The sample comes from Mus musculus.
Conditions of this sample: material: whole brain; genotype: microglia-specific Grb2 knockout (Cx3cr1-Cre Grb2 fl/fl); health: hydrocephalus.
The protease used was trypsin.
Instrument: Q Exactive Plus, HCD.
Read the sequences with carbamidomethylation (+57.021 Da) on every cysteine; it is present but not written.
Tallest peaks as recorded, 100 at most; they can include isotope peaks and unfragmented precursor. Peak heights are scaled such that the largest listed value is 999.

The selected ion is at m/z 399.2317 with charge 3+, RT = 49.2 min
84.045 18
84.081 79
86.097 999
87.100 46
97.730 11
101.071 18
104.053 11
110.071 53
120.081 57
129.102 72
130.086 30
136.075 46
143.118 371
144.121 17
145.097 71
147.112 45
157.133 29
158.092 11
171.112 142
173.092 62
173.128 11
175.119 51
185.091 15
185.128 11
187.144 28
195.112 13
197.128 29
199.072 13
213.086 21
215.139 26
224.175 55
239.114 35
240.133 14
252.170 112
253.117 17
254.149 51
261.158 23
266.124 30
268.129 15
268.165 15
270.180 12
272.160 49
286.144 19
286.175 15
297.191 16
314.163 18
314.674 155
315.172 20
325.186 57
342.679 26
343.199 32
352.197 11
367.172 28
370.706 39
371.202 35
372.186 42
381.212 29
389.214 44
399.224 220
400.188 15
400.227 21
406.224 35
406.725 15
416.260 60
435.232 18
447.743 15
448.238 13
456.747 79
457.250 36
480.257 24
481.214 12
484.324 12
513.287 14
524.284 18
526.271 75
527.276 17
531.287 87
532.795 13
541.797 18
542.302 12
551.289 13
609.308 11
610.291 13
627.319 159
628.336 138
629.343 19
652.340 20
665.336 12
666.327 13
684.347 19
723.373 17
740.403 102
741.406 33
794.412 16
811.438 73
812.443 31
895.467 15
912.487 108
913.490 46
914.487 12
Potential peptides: {"IGITAITHQNK": 0.99}
Modifications: none | Intensity explained: 71% | Bonds covered: 10 of 10 | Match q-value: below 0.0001
Assignments:
  147.112 y1
  261.158 y2
  389.214 y3
  195.112 y3^2
  526.271 y4
  627.319 y5
  314.163 y5^2
  740.403 y6
  370.706 y6^2
  811.438 y7
  406.224 y7^2
  912.487 y8
  456.747 y8^2
  513.287 y9^2
  541.797 y10^2
  171.112 b2
  129.102 y1-18
  130.086 y1-17
  371.202 y3-18
  372.186 y3-17
  609.308 y5-18
  610.291 y5-17
  723.373 y6-17
  794.412 y7-17
  895.467 y8-17
  447.743 y8-18^2
  448.238 y8-17^2
  532.795 y10-18^2
  143.118 a2
  145.097 int(TA-28)
  157.133 int(AI-28)
  173.092 int(TA)
  185.128 int(AI)
  187.144 int(IT-28)
  197.128 int(IT-18)
  215.139 int(IT)
  239.114 int(TH)
  254.149 int(GIT-18)
  266.124 int(HQ)
  268.165 int(ITA-18)
  272.160 int(GIT)
  286.175 int(ITA)
  343.199 int(GITA)
  352.197 int(ITH)
  367.172 int(THQ)
  480.257 int(ITHQ)
  481.214 int(THQN)
  84.045 imm Q-17
  84.081 imm K-17
  86.097 imm L/I
  101.071 imm Q
  110.071 imm H
  87.100 imm L/I+i
  144.121 a2+i
  406.725 y7^2+i
  457.250 y8^2+i
  527.276 y4+i
  542.302 y10^2+i
  741.406 y6+i
  812.443 y7+i
  913.490 y8+i
  914.487 y8+2i